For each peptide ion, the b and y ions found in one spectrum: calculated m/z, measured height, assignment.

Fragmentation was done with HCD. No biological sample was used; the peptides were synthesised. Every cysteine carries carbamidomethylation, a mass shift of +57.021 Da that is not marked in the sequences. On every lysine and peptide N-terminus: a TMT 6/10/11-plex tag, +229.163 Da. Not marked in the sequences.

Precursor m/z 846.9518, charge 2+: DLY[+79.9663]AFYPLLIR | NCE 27
175.119 69 y1+
288.203 25 y2+
345.197 83 b1+
401.287 20 y3+
458.281 33 b2+
611.424 87 y5+
701.311 16 b3+
772.348 22 b4+
774.487 26 y6+
919.416 42 b5+
921.556 12 y7+
992.593 14 y8+
1082.480 100 b6+
1235.622 23 y9+
1292.617 17 b8+
1348.707 36 y10+
1405.701 21 b9+
1518.785 27 b10+

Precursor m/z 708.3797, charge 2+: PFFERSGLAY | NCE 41
182.081 78 y1+
253.118 25 y2+
453.755 19 b5++
474.291 100 b2+
525.782 15 b7++
582.324 12 b8++
617.843 11 b9++
621.360 96 b3+
666.357 69 y6+
750.402 88 b4+
795.400 17 y7+
906.503 11 b5+
942.468 32 y8+
1050.557 24 b7+
1089.536 38 y9+

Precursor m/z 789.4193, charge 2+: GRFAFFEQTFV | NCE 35
265.155 23 y2+
404.737 7 b5++
443.293 3 b2+
478.271 10 b6++
542.792 55 b7++
606.822 100 b8++
657.346 52 b9++
661.398 6 b4+
730.880 21 b10++
955.535 9 b6+
1084.578 24 b7+
1212.636 10 b8+
1313.684 9 b9+

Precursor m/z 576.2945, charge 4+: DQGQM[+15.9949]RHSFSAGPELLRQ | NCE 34
147.076 23 y1+
265.176 1 y4++
303.178 24 y2+
345.197 36 b1+
366.849 15 b7+++
378.224 98 y6++
395.859 32 b8+++
406.735 11 y7++
416.262 61 y3+
444.882 14 b9+++
473.256 6 b2+
473.893 36 b10+++
481.240 13 b6++
497.572 8 b11+++
516.579 19 b12+++
529.346 100 y4+
548.930 2 b13+++
549.769 26 b7++
593.285 28 b8++
653.327 6 y17+++
658.388 75 y5+
666.819 12 b9++
710.335 27 b10++
745.854 16 b11++
755.441 50 y6+
774.365 48 b12++
812.462 39 y7+
883.500 11 y8+
887.412 5 b14++
970.532 10 y9+

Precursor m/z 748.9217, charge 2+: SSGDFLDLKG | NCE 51
317.202 22 b1+
404.234 10 b2+
433.297 10 y2+
461.256 7 b3+
546.381 11 y3+
576.283 100 b4+
661.408 3 y4+
723.351 13 b5+
836.435 4 b6+
951.462 14 b7+

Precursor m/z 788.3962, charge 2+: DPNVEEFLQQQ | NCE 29
147.076 52 y1+
275.135 39 y2+
345.197 40 b1+
403.194 13 y3+
516.278 6 y4+
556.293 10 b3+
655.361 31 b4+
784.404 36 b5+
913.446 100 b6+
1060.515 95 b7+
1173.599 74 b8+
1301.657 46 b9+
1429.716 8 b10+

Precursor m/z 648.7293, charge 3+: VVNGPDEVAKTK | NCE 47
329.239 100 b1+
376.276 28 y1+
417.794 3 y3++
428.307 34 b2+
453.313 6 y4++
477.323 27 y2+
502.847 6 y5++
542.350 20 b3+
567.368 8 y6++
599.371 12 b4+
673.408 4 y8++
701.919 4 y9++
758.940 2 y10++
808.475 2 y11++
811.451 13 b6+
834.581 4 y3+
905.618 7 y4+
940.494 7 b7+
1004.687 2 y5+
1039.562 3 b8+
1110.599 2 b9+
1248.756 2 y7+

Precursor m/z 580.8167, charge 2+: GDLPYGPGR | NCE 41
175.119 30 y1+
232.140 2 y2+
287.192 6 b1+
329.193 9 y3+
386.215 14 y4+
402.219 100 b2+
515.303 64 b3+
549.278 6 y5+
612.355 13 b4+
646.331 27 y6+
759.415 76 y7+
775.419 17 b5+
832.440 22 b6+
874.442 5 y8+

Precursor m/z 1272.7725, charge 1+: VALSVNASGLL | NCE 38
329.239 64 b1+
400.276 100 b2+
513.360 72 b3+
600.392 85 b4+
699.460 22 b5+
813.503 43 b6+
884.540 15 b7+
971.572 9 b8+
1028.594 9 b9+
1141.678 2 b10+